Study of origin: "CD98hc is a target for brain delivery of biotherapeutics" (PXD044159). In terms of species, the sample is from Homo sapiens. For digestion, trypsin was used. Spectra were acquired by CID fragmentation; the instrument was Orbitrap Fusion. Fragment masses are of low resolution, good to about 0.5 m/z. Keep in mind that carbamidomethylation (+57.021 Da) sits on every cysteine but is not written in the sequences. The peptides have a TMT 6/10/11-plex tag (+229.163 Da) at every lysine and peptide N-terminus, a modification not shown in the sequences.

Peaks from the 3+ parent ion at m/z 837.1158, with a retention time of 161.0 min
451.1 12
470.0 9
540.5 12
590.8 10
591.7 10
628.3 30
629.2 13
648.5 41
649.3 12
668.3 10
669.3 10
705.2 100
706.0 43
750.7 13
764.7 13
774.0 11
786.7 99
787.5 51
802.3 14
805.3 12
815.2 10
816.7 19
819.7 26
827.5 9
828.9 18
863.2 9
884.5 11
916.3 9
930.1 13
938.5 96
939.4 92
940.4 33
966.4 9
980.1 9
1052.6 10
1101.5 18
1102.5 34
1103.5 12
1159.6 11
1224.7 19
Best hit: AQAQPIQLTDLYPGMTYTLR
Assignment confidence: 60%
Observed mass: 2508.326 Da
Fragment assignments: 705.2 b11++, 786.7 b12++, 938.5 y8, 648.5 b10++, 1102.5 b18-H2O++, 628.3 b4, 1101.5 y9, 629.2 b4 iso1, 966.4 b7, 470.0 y8++, 827.5 y14-H2O++